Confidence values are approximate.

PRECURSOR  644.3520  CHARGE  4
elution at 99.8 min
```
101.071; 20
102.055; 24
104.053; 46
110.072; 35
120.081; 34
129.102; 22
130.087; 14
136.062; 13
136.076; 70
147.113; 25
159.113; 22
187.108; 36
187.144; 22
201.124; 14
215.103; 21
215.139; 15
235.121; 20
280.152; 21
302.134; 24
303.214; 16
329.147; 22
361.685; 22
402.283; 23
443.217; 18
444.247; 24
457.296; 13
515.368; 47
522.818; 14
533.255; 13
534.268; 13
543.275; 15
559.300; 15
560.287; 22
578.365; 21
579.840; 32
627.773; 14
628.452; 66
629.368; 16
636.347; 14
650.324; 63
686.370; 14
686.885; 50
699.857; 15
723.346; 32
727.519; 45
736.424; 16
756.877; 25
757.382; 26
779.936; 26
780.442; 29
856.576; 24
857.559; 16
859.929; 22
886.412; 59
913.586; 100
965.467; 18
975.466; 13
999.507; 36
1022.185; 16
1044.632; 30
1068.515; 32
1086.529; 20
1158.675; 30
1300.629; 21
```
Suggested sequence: QTIPHYYLSVDVNMGEVLLVRK (prob. 0.99)
Precursor mass error: +4.4 ppm; Intensity explained: 86%; Backbone bonds with an ion: 14 of 21; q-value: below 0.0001; Protein's organism: Mus musculus; Stretches of unproven order: Q1-L8
Assigned peaks: y8 = 913.586 | immonium Y = 136.076 | y5 = 628.452 | b11-18^2 = 650.324 | b7-17 = 886.412 | y12^2 = 686.885 | y4 = 515.368 | immonium M = 104.053 | y6 = 727.519 | internal SV = 187.108 | b8-17 = 999.507 | immonium H = 110.072 | b6-17 = 723.346 | y10^2 = 579.840 | y9 = 1044.632 | y10 = 1158.675 | y14^2 13C = 780.442 | b13-17^2 = 757.382 | y14^2 = 779.936 | b13-18^2 = 756.877 | y1 = 147.113 | immonium E = 102.055 | internal SVD = 302.134 | y7 = 856.576 | y3 = 402.283 | y1-18 = 129.102 | b5-17 = 560.287 | internal TI-28 = 187.144 | b15^2 = 859.929 | internal SV-28 = 159.113 | internal DVN = 329.147 | b6-18^2 = 361.685 | b5-18^2 = 280.152 | internal VD = 215.103 | b11-17 = 1300.629 | a1 = 101.071 | b9-17 = 1086.529 | internal PH = 235.121 | b7-18^2 = 443.217 | b17-17^2 = 965.467 | y13^2 = 736.424 | y2 = 303.214 | y11^2 = 629.368 | internal TI = 215.139 | b12-18^2 = 699.857 | b9-18^2 = 543.275 | b5-18 = 559.300 | internal LS = 201.124 | y1-17 = 130.087 | y9^2 = 522.818 | y8^2 = 457.296

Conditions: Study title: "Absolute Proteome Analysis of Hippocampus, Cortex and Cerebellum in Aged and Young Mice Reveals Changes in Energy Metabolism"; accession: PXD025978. The sample derives from Mus musculus. Recorded for this sample: strain: C57BL/10J; extract: SDS lysate, MED FASP LysC and trypsin digest. The digesting enzyme was trypsin. The fragmentation method was HCD, and the measurements were made on Q Exactive HF.